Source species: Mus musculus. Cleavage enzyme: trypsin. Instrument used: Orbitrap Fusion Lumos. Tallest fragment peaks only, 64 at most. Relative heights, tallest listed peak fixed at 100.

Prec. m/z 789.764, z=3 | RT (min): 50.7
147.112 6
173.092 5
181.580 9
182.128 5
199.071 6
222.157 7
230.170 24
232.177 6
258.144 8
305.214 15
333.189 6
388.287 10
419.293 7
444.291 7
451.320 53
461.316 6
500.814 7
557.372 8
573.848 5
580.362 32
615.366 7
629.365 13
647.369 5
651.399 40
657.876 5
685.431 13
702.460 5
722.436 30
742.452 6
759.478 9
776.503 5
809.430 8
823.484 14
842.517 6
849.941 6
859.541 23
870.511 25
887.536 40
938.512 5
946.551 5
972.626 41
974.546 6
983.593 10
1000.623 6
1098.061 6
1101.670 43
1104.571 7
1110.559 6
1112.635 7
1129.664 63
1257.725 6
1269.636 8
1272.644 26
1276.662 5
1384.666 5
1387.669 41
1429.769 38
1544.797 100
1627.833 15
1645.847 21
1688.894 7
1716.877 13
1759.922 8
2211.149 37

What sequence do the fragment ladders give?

The precursor at m/z 789.764 with charge 3+ has a neutral mass of 2366.270 Da.

Starting from water plus a proton (19.018), the y series reads from the C-terminus:
y1 451.320: +432.302 = K(+304.21)
y2 580.362: +129.042 = E
y3 651.399: +71.037 = A
y4 722.436: +71.037 = A
y5 823.484: +101.048 = T
y6 938.512: +115.028 = D
y8 1110.559: +172.047 = a gap that could be D + G
Step from the last y ion to MH+: 1256.72 = a stretch of undetermined residues

With a proton (1.007) as the starting point, the b ladder from the N-terminus reads:
b1 461.316: +460.309 = R with the terminal +304.21
b3 702.460: +241.144 = a gap that could be L/I + Q
b4 759.478: +57.018 = G
b5 887.536: +128.058 = Q
b6 1000.623: +113.087 = L/I
b7 1129.664: +129.041 = E
b8 1257.725: +128.061 = Q
b10 1429.769: +172.044 = a gap that could be D + G
b11 1544.797: +115.028 = D
b12 1645.847: +101.050 = T
b13 1716.877: +71.030 = A
The gap from the last b ion to the whole peptide (MH+, less water) is 632.39, which corresponds to a stretch of undetermined residues

So far the sequence reads [+304.2071]-R<gap 241.144>GQLEQ<gap 172.044>DTAAEK[+304.2071], with masses in place of the unread parts. Leu and Ile weigh the same, so both are written L.

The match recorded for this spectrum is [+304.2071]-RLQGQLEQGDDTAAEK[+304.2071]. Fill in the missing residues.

The gap of 241.144 is LQ, calculated 241.143.
The gap of 172.044 is GD, calculated 172.048.
Whole peptide: calculated 2366.269 Da, measured 2366.270.

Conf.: 0.99
Interpreted peaks: 173.092 is int(TA), 305.214 is cleaved tag, 451.320 is y_1+, 461.316 is b_1+, 500.814 is b_6++, 557.372 is b_2-NH3+, 580.362 is y_2+, 629.365 is b_8++, 651.399 is y_3+, 657.876 is b_9++, 685.431 is b_3-NH3+, 702.460 is b_3+, 722.436 is y_4+, 742.452 is b_4-NH3+, 759.478 is b_4+, 823.484 is y_5+, 849.941 is b_13-H2O++, 859.541 is a_5+, 870.511 is b_5-NH3+, 887.536 is b_5+, 938.512 is y_6+, 972.626 is a_6+, 983.593 is b_6-NH3+, 1000.623 is b_6+, 1101.670 is a_7+, 1110.559 is y_8+, 1112.635 is b_7-NH3+, 1129.664 is b_7+, 1257.725 is b_8+, 1429.769 is b_10+, 1544.797 is b_11+, 1627.833 is b_12-H2O+, 1645.847 is b_12+, 1688.894 is a_13+, 1716.877 is b_13+